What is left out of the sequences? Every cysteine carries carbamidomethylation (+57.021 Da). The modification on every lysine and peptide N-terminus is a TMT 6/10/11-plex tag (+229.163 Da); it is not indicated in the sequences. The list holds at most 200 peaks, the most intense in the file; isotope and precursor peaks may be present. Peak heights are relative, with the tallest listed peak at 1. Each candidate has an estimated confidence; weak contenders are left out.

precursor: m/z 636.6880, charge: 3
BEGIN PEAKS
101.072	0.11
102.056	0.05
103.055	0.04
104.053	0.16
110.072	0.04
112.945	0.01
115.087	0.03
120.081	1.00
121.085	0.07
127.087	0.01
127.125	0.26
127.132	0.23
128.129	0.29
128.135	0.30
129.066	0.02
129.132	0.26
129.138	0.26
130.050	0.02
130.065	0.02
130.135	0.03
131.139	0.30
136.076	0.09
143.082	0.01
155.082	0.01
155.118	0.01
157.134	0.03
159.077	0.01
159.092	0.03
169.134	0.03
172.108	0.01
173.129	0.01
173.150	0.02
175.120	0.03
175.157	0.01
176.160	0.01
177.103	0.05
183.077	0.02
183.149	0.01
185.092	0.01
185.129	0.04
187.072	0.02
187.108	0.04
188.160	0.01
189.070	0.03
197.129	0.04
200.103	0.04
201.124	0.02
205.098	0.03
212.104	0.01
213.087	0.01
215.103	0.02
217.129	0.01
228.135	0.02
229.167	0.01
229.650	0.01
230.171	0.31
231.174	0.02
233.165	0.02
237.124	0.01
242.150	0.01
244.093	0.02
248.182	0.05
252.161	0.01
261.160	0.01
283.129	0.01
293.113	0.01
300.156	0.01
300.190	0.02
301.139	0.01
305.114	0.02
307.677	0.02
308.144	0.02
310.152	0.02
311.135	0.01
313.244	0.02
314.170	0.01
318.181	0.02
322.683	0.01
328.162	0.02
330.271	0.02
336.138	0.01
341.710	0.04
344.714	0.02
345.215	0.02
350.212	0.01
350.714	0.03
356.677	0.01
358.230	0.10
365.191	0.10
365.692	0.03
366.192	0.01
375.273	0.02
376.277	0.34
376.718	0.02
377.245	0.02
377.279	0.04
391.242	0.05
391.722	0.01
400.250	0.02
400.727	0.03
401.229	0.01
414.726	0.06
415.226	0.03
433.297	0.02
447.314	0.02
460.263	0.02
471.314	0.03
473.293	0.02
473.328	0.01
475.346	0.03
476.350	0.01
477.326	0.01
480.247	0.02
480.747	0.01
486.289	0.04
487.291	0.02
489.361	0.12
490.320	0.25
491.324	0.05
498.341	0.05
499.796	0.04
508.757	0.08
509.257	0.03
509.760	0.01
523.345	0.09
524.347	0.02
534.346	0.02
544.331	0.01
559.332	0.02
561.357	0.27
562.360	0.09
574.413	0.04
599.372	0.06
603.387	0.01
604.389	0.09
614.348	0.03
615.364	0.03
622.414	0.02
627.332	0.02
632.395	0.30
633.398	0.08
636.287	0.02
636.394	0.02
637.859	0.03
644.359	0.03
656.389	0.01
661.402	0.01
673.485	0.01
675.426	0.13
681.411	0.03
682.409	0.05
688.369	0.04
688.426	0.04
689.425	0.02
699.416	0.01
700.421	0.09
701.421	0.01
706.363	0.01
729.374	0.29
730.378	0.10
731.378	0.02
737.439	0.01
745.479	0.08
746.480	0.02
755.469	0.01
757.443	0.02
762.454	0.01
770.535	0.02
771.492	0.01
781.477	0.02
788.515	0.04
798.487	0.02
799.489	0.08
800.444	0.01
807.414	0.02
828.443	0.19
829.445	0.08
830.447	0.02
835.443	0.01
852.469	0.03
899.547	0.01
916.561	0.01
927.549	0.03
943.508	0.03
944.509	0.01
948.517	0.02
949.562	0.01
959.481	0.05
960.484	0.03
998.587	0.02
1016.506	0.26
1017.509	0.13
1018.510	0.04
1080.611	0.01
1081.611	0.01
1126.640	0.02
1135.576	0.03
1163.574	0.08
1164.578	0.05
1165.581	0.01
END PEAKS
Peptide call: QQQDVMGFLAANK
Estimated confidence: very high, 99%
Chemical formula: C78[13C]8H140N20[15N]2O24S
Calculated monoisotopic mass: 1907.0341 Da
Precursor error: +4.2 ppm
Cleavages seen: 12 of 12
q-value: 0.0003
Protein match: SH3 domain-binding glutamic acid-rich-like protein 1 (SH3BGRL, A0A669F260)
Location: 17-29
Observed mass: 1907.042 Da
Marked peaks:
- imm(Q), 101.072
- imm(M), 104.053
- int AA-CO, 115.087
- imm(F), 120.081
- imm(F) 13C, 121.085
- reporter, 127.125
- reporter, 127.132
- reporter, 128.129
- reporter, 128.135
- reporter, 129.132
- reporter, 129.138
- reporter, 130.135
- reporter, 131.139
- int AA, 143.082
- int LA-CO, 157.134
- int GF-CO, 177.103
- int LA, 185.129
- int DV-CO, 187.108
- int MG, 189.070
- int GF, 205.098
- int DV, 215.103
- whole tag, 230.171
- whole tag 13C, 231.174
- int FL-CO, 233.165
- int QD, 244.093
- int FL, 261.160
- int GFL, 318.181
- int MGF, 336.138
- b1, 358.230
- y1, 376.277
- y1 13C, 377.279
- y2-NH3, 473.293
- b2, 486.289
- b2 13C, 487.291
- y2, 490.320
- y2 13C, 491.324
- y3-NH3, 544.331
- y3, 561.357
- y3 13C, 562.360
- b3, 614.348
- y4-NH3, 615.364
- y4, 632.395
- y4 13C, 633.398
- b4, 729.374
- b4 13C, 730.378
- b4 13C2, 731.378
- y5, 745.479
- y5 13C, 746.480
- a5, 800.444
- b5, 828.443
- b5 13C, 829.445
- b5 13C2, 830.447
- y7, 949.562
- b6, 959.481
- b6 13C, 960.484
- b7, 1016.506
- b7 13C, 1017.509
- b7 13C2, 1018.510
- y8, 1080.611
- y8 13C, 1081.611
- a8, 1135.576
- b8, 1163.574
- b8 13C, 1164.578
- b8 13C2, 1165.581

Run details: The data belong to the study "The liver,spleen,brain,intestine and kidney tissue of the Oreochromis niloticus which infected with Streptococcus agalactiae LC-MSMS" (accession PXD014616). Source species: Oreochromis niloticus niloticus. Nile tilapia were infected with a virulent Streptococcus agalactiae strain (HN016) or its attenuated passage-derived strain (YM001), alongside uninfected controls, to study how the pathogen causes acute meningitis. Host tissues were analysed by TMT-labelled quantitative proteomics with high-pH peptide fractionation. Sample conditions: fraction: 5. The sample was digested using trypsin. Instrument used: Q Exactive. Fragmentation used: HCD.